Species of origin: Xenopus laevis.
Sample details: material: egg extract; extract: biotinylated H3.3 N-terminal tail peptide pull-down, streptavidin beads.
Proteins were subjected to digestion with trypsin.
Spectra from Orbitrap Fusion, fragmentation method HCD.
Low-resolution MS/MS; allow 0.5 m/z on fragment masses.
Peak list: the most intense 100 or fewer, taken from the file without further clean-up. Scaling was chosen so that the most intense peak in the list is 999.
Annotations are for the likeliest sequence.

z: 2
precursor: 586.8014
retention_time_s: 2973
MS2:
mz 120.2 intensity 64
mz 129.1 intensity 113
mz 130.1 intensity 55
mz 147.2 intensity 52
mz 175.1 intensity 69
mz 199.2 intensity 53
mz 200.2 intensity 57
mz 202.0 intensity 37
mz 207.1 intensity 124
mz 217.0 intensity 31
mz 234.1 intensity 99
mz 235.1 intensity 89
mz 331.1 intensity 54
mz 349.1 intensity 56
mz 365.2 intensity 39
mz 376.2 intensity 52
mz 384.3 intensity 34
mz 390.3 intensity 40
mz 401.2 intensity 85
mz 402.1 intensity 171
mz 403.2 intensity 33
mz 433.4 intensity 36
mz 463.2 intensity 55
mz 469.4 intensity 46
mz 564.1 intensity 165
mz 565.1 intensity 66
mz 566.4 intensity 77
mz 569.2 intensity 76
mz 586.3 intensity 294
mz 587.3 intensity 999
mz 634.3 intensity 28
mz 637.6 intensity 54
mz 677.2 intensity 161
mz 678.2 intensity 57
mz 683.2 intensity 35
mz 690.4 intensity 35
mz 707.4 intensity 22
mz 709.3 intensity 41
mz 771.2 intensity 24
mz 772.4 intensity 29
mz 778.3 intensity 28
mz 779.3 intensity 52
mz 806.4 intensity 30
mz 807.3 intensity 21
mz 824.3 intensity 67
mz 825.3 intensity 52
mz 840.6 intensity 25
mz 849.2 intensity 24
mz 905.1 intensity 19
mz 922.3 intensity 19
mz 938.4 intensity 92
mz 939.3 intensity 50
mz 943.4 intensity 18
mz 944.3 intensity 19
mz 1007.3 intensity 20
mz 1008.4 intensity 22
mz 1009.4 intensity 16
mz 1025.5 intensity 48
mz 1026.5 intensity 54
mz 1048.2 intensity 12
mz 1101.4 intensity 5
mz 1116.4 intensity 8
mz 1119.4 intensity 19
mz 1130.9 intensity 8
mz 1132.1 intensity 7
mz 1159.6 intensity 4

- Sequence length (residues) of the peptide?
  It has 11 residues.

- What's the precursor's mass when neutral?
  1171.588 Da, which is the difference m/z − 1.00728 multiplied by 2.

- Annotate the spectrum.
  147.2 y1+ +K
234.1 y2+ +S
376.2 y4+ +AA
463.2 y5+ +S
564.1 y6+ +T
677.2 y7+ +L
824.3 y8+ +F
938.4 y9+ +N
1025.5 y10+ +S
349.1 b3+ +FSN
1026.5 b10+
129.1 y1-H2O+
806.4 y8-H2O+
331.1 b3-H2O+
779.3 b7-H2O+
922.3 b9-NH3+
207.1 a2+
565.1 y6+ 13C
678.2 y7+ 13C

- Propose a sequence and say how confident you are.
  FSNFLTSAASK
Chance of being right: 99%